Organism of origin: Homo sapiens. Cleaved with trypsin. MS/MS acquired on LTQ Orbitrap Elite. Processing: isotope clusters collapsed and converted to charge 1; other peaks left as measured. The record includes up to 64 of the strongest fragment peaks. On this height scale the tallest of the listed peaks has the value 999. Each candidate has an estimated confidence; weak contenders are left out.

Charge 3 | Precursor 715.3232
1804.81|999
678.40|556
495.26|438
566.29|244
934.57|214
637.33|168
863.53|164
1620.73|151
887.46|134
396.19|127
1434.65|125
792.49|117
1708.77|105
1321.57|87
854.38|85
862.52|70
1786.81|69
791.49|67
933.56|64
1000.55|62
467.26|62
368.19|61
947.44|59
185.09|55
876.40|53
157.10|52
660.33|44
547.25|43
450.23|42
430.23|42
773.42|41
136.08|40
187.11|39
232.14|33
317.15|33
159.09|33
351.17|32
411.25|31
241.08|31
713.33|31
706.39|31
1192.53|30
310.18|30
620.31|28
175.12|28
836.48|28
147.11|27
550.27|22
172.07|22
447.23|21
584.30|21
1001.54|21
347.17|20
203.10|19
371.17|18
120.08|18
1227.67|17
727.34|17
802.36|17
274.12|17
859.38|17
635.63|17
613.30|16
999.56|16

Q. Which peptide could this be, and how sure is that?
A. [Gln->pyro-Glu]-QEVPSWLENMAYEHHYK, 0.99

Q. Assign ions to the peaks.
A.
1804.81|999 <y14>
678.40|556 <?>
495.26|438 <?>
566.29|244 <?>
934.57|214 <?>
637.33|168 <?>
863.53|164 <?>
1620.73|151 <y12>
887.46|134 <?>
396.19|127 <?>
1434.65|125 <y11>
792.49|117 <?>
1708.77|105 <?>
1321.57|87 <y10>
854.38|85 <y13++>
862.52|70 <?>
1786.81|69 <y14-H2O>
791.49|67 <?>
933.56|64 <?>
1000.55|62 <?>
467.26|62 <?>
368.19|61 <?>
947.44|59 <y7>
185.09|55 <?>
876.40|53 <y6>
157.10|52 <?>
660.33|44 <?>
547.25|43 <?>
450.23|42 <?>
430.23|42 <?>
773.42|41 <?>
136.08|40 <imm(Y)>
187.11|39 <?>
232.14|33 <?>
317.15|33 <?>
159.09|33 <imm(W)>
351.17|32 <?>
411.25|31 <?>
241.08|31 <b2>
713.33|31 <y5>
706.39|31 <?>
1192.53|30 <y9>
310.18|30 <y2>
620.31|28 <?>
175.12|28 <?>
836.48|28 <?>
147.11|27 <y1>
550.27|22 <?>
172.07|22 <?>
447.23|21 <y3>
584.30|21 <y4>
1001.54|21 <?>
347.17|20 <?>
203.10|19 <?>
371.17|18 <int. PSW>
120.08|18 <?>
1227.67|17 <?>
727.34|17 <int. PSWLEN>
802.36|17 <y12-NH3++>
274.12|17 <?>
859.38|17 <y6-NH3>
635.63|17 <?>
613.30|16 <int. PSWLE>
999.56|16 <?>

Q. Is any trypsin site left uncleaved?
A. None.

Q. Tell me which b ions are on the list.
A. b2.

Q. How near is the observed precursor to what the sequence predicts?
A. Error in ppm: +0.4 (calculated m/z 715.3229).